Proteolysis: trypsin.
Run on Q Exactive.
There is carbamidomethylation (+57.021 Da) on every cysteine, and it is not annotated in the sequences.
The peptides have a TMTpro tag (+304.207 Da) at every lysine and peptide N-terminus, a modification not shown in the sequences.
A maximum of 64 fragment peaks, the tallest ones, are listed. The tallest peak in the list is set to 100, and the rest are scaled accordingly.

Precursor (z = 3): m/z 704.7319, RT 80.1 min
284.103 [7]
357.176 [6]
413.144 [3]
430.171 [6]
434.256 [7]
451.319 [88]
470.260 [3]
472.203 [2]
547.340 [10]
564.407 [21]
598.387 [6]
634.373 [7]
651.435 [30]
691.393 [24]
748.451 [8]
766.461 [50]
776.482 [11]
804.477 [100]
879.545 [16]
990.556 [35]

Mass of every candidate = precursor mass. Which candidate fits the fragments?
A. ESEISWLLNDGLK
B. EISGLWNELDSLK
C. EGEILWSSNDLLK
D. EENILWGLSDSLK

B, namely EISGLWNELDSLK. How many b and y ions does each candidate match? 3 for A, 11 for B, 3 for C and 5 for D.

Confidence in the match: firm
Matched peaks: internal NEL = 357.176, internal WNE = 430.171, b1 = 434.256, y1 = 451.319, internal NELD = 472.203, b2 = 547.340, y2 = 564.407, b3 = 634.373, y3 = 651.435, b4 = 691.393, y4-H2O = 748.451, y4 = 766.461, a5 = 776.482, b5 = 804.477, y5 = 879.545, b6 = 990.556